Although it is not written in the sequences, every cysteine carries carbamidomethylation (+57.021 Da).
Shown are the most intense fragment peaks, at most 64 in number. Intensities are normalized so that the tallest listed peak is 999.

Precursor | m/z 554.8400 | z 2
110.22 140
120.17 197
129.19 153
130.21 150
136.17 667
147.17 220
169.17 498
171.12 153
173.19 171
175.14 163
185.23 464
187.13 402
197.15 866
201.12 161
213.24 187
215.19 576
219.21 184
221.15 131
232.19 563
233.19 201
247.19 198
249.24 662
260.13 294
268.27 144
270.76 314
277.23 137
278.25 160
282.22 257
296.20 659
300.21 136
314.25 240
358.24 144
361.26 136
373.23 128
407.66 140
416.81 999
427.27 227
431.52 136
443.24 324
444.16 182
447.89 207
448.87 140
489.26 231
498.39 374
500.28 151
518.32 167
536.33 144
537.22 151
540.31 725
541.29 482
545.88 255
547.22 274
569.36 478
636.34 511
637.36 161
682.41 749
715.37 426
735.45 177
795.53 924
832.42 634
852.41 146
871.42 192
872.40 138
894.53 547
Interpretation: LEALAIHITK
Confidence: fairly confident, 95%
Modifications: none
Calculated mass: 1107.6652 Da
Precursor error: +0.2 ppm
Backbone bonds with an ion: 4 of 9
Neutral mass: 1107.665 Da
Order not shown by the fragments: L1-A3, A5-H7, I8-T9
Peaks accounted for: y1 147.17, y3 361.26, y6 682.41, y7 795.53, b3 314.25, b4 427.27, y1-H2O 129.19, b3-H2O 296.20, a2 215.19, y4 or b5 498.39, precursor-H2O^2+ 545.88, Imm-H 110.22

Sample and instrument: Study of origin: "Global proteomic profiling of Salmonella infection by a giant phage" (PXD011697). Conditions of this sample: organism: Salmonella enterica serovar Typhimurium; material: cells; medium: M9CA medium with glucose. The proteins underwent trypsin digestion. The mass spectrometer used for acquisition was Orbitrap Fusion Lumos. Fragments were measured at unit resolution, so match them within 0.5 m/z.